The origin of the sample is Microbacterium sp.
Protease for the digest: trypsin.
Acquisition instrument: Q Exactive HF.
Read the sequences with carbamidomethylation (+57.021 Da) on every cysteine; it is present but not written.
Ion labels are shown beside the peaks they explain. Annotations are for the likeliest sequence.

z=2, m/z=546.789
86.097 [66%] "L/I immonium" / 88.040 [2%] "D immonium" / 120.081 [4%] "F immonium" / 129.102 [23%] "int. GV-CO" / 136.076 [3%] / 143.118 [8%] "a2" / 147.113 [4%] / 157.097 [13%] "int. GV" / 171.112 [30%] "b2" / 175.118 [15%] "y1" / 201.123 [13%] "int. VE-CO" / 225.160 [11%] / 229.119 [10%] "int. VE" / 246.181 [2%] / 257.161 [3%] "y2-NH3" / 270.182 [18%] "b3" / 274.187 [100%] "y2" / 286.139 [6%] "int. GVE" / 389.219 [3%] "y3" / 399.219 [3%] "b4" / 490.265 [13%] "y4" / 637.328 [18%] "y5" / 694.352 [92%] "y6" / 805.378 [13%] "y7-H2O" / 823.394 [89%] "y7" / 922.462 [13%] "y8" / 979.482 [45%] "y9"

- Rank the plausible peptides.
  LGVEGFTDVR
Certainty: 99%
Other candidates: none close

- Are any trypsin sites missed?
  The peptide contains none.

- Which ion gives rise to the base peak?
  Identity of m/z 274.187: y2 - the last 2 residues (VR), charge 1+.

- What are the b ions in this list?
  b2, b3 and b4.

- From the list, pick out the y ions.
  y1, y2, y3, y4, y5, y6, y7, y8 and y9.